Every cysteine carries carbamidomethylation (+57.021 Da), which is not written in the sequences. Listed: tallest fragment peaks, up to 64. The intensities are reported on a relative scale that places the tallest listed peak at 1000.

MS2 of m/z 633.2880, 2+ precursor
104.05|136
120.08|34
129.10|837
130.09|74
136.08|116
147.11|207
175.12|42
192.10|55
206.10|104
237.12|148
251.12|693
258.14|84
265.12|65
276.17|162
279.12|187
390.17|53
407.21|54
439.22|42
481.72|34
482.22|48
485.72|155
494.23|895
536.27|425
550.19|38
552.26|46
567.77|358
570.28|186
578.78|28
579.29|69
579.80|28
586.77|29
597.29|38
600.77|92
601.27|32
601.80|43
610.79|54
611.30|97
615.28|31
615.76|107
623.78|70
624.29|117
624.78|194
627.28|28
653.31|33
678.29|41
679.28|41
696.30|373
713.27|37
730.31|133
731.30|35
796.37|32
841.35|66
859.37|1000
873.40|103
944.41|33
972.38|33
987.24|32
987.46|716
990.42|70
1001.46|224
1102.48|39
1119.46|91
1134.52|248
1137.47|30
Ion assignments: {"y1+": 147.11, "y3+": 439.22, "y4+": 536.27, "y5+": 696.30, "y6+": 859.37, "y7+": 987.46, "y7++": 494.23, "y8+": 1134.52, "y8++": 567.77, "b2+": 279.12, "b3+": 407.21, "b4+": 570.28, "b5+": 730.31, "b7+": 990.42, "b8+": 1119.46, "y1-H2O+": 129.10, "y1-NH3+": 130.09, "y2-H2O+": 258.14, "y5-H2O+": 678.29, "y5-NH3+": 679.28, "y6-H2O+": 841.35, "y7-NH3++": 485.72, "b4-H2O+": 552.26, "a2+": 251.12, "p-H2O++": 624.29, "p-NH3++": 624.78, "internal FK": 276.17, "internal PYE": 390.17, "internal CPYE": 550.19, "imm(M)": 104.05, "imm(F)": 120.08, "imm(Y)": 136.08}
Ranking:
  MFKYCPYEK, 99%
Elemental formula: C59H84N12O15S2
Bonds covered: 8 of 8
Residues the ladder does not order: none

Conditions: For these spectra the fragmentation method was HCD. These are synthetic peptides, not a digest.